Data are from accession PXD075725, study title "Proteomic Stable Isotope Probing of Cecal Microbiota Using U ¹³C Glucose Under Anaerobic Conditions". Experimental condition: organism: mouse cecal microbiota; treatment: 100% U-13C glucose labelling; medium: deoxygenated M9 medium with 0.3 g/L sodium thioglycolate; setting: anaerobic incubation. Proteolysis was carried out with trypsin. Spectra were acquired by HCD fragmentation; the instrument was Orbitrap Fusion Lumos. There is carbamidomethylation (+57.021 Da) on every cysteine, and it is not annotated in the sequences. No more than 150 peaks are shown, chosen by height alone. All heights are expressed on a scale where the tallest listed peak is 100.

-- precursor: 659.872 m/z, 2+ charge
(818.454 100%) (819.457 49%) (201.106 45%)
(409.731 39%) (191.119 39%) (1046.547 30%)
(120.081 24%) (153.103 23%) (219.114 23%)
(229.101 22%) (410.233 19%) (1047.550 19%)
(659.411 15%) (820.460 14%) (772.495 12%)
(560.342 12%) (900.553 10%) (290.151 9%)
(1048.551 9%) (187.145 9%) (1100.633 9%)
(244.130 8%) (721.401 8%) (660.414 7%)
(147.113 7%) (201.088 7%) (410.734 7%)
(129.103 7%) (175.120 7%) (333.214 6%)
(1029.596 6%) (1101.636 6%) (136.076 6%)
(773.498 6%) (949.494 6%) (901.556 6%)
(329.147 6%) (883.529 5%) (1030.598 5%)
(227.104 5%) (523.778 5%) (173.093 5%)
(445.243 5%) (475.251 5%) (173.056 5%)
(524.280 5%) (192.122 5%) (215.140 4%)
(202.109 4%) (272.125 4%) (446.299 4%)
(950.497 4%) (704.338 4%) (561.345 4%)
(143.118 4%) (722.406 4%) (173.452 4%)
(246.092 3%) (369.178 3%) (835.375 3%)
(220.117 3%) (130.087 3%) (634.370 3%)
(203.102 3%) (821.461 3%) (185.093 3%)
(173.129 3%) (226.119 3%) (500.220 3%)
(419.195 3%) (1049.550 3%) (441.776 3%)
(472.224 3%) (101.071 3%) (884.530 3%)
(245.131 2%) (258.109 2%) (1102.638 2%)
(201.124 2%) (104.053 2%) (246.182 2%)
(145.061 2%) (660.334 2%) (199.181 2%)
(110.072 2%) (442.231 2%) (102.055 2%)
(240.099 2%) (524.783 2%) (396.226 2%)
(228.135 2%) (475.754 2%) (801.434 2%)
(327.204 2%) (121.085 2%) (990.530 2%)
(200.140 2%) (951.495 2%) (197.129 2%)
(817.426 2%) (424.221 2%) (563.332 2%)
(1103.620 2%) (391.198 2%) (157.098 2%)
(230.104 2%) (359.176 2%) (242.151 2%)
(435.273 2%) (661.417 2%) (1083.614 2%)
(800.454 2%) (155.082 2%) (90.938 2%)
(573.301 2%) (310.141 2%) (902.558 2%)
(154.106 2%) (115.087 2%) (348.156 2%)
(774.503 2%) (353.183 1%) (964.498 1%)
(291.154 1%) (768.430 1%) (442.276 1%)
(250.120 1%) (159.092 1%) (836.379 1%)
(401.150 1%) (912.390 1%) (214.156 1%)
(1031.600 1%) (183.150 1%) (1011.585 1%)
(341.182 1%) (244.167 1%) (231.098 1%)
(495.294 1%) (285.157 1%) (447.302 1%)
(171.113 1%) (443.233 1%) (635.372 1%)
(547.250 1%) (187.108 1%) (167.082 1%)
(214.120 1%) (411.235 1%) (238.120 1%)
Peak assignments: y1+ = 147.113, y2+ = 246.182, y3+ = 333.214, y4+ = 446.299, y5+ = 560.342, y7+ = 772.495, y8+ = 900.553, y9+ = 1029.596, y10+ = 1100.633, b2+ = 219.114, b3+ = 290.151, b4+ = 419.195, b5+ = 547.250, y1-H2O+ = 129.103, y1-NH3+ = 130.087, y8-NH3+ = 883.529, y8-H2O++ = 441.776, y9-H2O+ = 1011.585, y10-NH3+ = 1083.614, a2+ = 191.119, a4+ = 391.198, int(LVN) = 327.204, int(AEQ) = 329.147, int(FAE) = 348.156, int(AEQL) = 442.231, immonium Q = 101.071, immonium E = 102.055, immonium F = 120.081, immonium F 13C = 121.085, a2+ 13C = 192.122, b2+ 13C = 220.117, b3+ 13C = 291.154, y8-H2O++ 13C = 442.276, int(AEQL) 13C = 443.233, y4+ 13C = 447.302, y5+ 13C = 561.345, y7+ 13C = 773.498, y7+ 13C2 = 774.503, y8-NH3+ 13C = 884.530, y8+ 13C = 901.556, y8+ 13C2 = 902.558, y9+ 13C = 1030.598, y9+ 13C2 = 1031.600, y10+ 13C = 1101.636, y10+ 13C2 = 1102.638
Sequence: AFAEQLVNLSVK
Confidence: 0.99
Mods: none; Molecular formula: C60H99N15O18; Share of listed intensity explained: 29%; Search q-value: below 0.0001